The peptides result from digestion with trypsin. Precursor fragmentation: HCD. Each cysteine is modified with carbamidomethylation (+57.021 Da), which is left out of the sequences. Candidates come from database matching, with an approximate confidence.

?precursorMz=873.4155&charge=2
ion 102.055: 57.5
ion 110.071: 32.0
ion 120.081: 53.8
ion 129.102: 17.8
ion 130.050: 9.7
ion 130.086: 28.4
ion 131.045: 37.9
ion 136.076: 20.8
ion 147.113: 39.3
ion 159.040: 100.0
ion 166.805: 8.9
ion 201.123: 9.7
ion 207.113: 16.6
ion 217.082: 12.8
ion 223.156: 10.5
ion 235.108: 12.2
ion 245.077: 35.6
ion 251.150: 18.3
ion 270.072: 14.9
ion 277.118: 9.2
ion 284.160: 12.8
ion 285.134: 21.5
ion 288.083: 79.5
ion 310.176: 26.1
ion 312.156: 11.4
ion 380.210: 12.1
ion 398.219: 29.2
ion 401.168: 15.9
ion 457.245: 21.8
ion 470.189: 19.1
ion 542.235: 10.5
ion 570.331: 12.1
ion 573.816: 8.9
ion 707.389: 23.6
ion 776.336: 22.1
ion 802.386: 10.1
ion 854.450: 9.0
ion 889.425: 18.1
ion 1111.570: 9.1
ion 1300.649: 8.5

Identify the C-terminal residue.
The residue is lysine (K).

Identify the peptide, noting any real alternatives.
[Carbamyl]-DELSFEQFHLFYK, probability 99%

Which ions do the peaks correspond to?
y(1) = 147.113, y(2) = 310.176, y(3) = 457.245, y(4) = 570.331, y(5) = 707.389, y(6) = 854.450, y(8) = 1111.570, b(1) = 159.040, b(2) = 288.083, b(3) = 401.168, y(1)-H2O = 129.102, y(1)-NH3 = 130.086, b(2)-H2O = 270.072, b(4)-H2O = 470.189, a(1) = 131.045, int LS = 201.123, int SF-CO = 207.113, int HL-CO = 223.156, int SF = 235.108, int HL = 251.150, int FE = 277.118, int FH = 285.134, int FHL = 398.219, int EQFH = 542.235, Imm-E = 102.055, Imm-H = 110.071, Imm-F = 120.081, Imm-Y = 136.076

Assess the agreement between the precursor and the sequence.
A theoretical m/z of 873.4121 puts the error at +3.9 ppm.